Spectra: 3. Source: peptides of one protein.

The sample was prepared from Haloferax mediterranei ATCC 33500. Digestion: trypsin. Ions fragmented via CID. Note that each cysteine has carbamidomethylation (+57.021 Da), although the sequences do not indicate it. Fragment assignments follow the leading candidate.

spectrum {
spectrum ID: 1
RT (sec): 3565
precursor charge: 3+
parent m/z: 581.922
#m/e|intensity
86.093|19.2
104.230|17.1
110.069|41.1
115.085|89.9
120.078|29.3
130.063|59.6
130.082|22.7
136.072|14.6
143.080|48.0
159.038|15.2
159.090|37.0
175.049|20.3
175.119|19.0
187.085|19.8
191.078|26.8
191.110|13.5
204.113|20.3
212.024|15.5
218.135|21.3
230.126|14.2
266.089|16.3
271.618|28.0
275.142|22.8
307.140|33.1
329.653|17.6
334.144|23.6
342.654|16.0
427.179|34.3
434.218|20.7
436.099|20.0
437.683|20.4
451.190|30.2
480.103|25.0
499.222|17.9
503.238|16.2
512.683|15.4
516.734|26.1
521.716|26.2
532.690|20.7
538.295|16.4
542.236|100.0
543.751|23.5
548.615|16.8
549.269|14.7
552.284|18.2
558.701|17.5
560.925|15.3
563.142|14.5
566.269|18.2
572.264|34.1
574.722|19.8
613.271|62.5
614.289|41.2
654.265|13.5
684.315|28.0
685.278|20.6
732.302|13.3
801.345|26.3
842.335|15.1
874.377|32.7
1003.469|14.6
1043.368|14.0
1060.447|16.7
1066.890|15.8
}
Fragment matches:
m/z 175.119: y1 +R
m/z 542.236: y4 +GM(+15.99)Y
m/z 271.618: y4²⁺
m/z 613.271: y5 +A
m/z 307.140: y5²⁺
m/z 684.315: y6 +A
m/z 342.654: y6²⁺
m/z 521.716: y9²⁺ +GDW
m/z 654.265: y11²⁺ +HQ
m/z 801.345: y13²⁺ +FF
m/z 143.080: b2 +AA
m/z 874.377: b8
m/z 1060.447: b9 +W
m/z 549.269: y5-CH4SO
m/z 275.142: y5-CH4SO²⁺
m/z 334.144: y6-NH3²⁺
m/z 427.179: y7-NH3²⁺
m/z 115.085: a2
m/z 503.238: internal AFFH
m/z 110.069: Imm-H
m/z 120.078: Imm-F
m/z 136.072: Imm-Y
m/z 159.090: Imm-W
Peptide: AAFFHQGDWAAGM(+15.99)YR - strong, 90%

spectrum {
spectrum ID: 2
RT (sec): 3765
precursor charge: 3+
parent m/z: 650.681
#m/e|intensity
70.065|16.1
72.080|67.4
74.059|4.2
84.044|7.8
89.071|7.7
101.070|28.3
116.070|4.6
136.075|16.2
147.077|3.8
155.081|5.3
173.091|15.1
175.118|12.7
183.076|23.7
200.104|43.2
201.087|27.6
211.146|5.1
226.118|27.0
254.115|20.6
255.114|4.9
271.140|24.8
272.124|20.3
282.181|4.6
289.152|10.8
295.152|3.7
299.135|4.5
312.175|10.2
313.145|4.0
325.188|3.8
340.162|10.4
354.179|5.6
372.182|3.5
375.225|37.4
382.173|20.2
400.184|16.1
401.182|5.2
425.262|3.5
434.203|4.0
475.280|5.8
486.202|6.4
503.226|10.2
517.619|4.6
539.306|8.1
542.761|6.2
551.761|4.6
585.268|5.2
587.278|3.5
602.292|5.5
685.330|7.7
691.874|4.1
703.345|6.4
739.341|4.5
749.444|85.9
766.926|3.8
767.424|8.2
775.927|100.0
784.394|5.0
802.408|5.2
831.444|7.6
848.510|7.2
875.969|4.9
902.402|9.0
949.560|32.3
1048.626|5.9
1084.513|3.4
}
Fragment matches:
m/z 175.118: y1 +R
m/z 312.175: y2 +H
m/z 425.262: y3 +I
m/z 539.306: y4 +N
m/z 749.444: y6 +PL
m/z 375.225: y6²⁺
m/z 848.510: y7 +V
m/z 949.560: y8 +T
m/z 475.280: y8²⁺
m/z 1048.626: y9 +V
m/z 691.874: y12²⁺ +GNY
m/z 775.927: y14²⁺ +PA
m/z 201.087: b2 +EA
m/z 272.124: b3 +A
m/z 400.184: b4 +Q
m/z 739.341: b8
m/z 902.402: b9 +Y
m/z 295.152: y2-NH3
m/z 766.926: y14-H2O²⁺
m/z 831.444: y15-NH3²⁺
m/z 183.076: b2-H2O
m/z 254.115: b3-H2O
m/z 382.173: b4-H2O
m/z 1084.513: b11-H2O
m/z 173.091: a2
m/z 200.104: internal AQ
m/z 211.146: internal PL
m/z 226.118: internal QP
m/z 271.140: internal AAQ
m/z 325.188: internal PLN
m/z 340.162: internal PAGN
m/z 354.179: internal QPAG
m/z 434.203: internal GNYV
m/z 503.226: internal PAGNY
m/z 602.292: internal PAGNYV
m/z 70.065: Imm-P
m/z 72.080: Imm-V
m/z 74.059: Imm-T
m/z 84.044: Imm-E-H2O
m/z 101.070: Imm-Q
m/z 136.075: Imm-Y
Peptide: EAAQPAGNYVTVPLNIHR - very strong, 99%

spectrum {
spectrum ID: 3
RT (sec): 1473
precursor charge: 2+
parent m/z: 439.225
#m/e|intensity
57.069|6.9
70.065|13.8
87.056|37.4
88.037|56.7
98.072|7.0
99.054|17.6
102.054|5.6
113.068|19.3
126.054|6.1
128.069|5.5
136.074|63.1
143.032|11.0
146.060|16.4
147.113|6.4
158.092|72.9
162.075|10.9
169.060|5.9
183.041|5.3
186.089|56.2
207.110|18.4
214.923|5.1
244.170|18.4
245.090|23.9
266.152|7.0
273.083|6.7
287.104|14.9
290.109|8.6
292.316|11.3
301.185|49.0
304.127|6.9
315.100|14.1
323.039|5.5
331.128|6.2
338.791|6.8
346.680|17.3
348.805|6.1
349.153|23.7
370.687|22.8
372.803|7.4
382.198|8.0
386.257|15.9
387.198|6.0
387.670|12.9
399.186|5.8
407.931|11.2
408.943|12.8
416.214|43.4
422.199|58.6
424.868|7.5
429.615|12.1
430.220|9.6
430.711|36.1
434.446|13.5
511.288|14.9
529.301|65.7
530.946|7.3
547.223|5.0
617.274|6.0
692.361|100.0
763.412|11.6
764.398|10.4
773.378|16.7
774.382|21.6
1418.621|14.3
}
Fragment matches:
m/z 147.113: y1 +K
m/z 244.170: y2 +P
m/z 301.185: y3 +G
m/z 416.214: y4 +D
m/z 529.301: y5 +L
m/z 692.361: y6 +Y
m/z 346.680: y6²⁺
m/z 763.412: y7 +A
m/z 382.198: y7²⁺
m/z 186.089: b2 +NA
m/z 349.153: b3 +Y
m/z 399.186: y4-NH3
m/z 511.288: y5-H2O
m/z 169.060: b2-NH3
m/z 87.056: a1
m/z 158.092: a2
m/z 430.220: p-H2O²⁺
m/z 430.711: p-NH3²⁺
m/z 70.065: Imm-P
m/z 136.074: Imm-Y
Peptide: NAYLDGPK - very strong, 99%

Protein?
Carbohydrate ABC transporter substrate-binding protein (HFX_2896, I3R8K6).

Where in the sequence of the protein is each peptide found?
NAYLDGPK (160-167), EAAQPAGNYVTVPLNIHR (168-185), AAFFHQGDWAAGMYR (304-318).

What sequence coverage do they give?
Out of 454 residues, 41; that is 9%.